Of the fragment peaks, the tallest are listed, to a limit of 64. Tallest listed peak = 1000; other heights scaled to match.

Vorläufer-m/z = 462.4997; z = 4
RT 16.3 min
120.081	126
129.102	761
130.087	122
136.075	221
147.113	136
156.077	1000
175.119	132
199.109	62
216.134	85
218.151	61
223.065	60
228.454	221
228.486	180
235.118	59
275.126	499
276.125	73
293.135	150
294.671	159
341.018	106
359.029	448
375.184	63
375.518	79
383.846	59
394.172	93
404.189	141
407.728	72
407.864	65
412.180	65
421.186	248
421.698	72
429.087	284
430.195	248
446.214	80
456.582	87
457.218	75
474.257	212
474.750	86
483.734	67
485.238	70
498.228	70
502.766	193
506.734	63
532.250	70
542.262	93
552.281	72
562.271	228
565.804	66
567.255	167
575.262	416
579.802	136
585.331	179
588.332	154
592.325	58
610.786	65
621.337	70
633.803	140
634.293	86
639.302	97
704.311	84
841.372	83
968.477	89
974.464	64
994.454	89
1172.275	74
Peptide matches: {"RVSLEPHQGPGTPESKK": "90%"}
Modified residues: none
Elemental formula: C79H131N25O26
Calculated monoisotopic mass: 1845.9697 Da
Precursor error: -0.0 ppm
Intensity explained: 22%
Source protein: Nuclear mitotic apparatus protein 1 (NUMA1, Q14980)
Taxon: Homo sapiens
Stretches of unproven order: R1-E5, P6-Q8, P10-G11, P13-K16
Fragment ions:
ion	m/z
y1-H2O	129.10
b8^2	474.26
b9^2	502.77
b5	585.33
y5^2	294.67
y5	588.33
y1	147.11
b11^2	579.80
b2-NH3^2	120.08
y1-NH3	130.09

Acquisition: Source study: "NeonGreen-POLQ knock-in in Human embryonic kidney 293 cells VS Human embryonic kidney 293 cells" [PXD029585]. The sample material stems from Homo sapiens. Sample details: strain: HEK-293T; material: nuclear extract; extract: mNeonGreen-Trap immunoprecipitation. enzyme=trypsin. Acquired on Orbitrap Exploris 480 with HCD.